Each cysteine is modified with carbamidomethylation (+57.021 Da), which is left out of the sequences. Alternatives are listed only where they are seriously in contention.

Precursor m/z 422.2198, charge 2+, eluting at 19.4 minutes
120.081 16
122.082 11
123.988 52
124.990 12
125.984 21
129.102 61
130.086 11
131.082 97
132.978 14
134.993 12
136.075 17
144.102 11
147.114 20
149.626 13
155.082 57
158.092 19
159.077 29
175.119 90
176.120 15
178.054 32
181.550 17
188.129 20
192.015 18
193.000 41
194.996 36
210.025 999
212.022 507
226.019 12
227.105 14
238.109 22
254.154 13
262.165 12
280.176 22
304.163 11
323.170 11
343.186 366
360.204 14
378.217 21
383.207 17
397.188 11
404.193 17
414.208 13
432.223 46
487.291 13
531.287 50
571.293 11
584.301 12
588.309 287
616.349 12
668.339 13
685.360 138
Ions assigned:
175.119 → y1 +R
304.163 → y2 +E
432.223 → y3 +Q
531.287 → y4 +V
588.309 → y5 +G
685.360 → y6 +P
343.186 → y6++
159.077 → b2 +SA
158.092 → y1-NH3
414.208 → y3-H2O
571.293 → y5-NH3
668.339 → y6-NH3
131.082 → a2
ID: SAPGVQER
ID confidence: 99%
Competing matches: none close
Modified residues: none; Molecular formula: C34H58N12O13; Precursor error: +0.5 ppm; Share of listed intensity explained: 34%; Organism: Homo sapiens; Neutral mass: 842.425 Da; Residues whose order the peaks leave open: S1-A2

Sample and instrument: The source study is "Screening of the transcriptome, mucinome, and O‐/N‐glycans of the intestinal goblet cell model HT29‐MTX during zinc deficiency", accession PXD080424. The material is from Homo sapiens. Enzyme used for proteolysis: trypsin. The spectra come from Orbitrap Eclipse, and fragmentation was by HCD.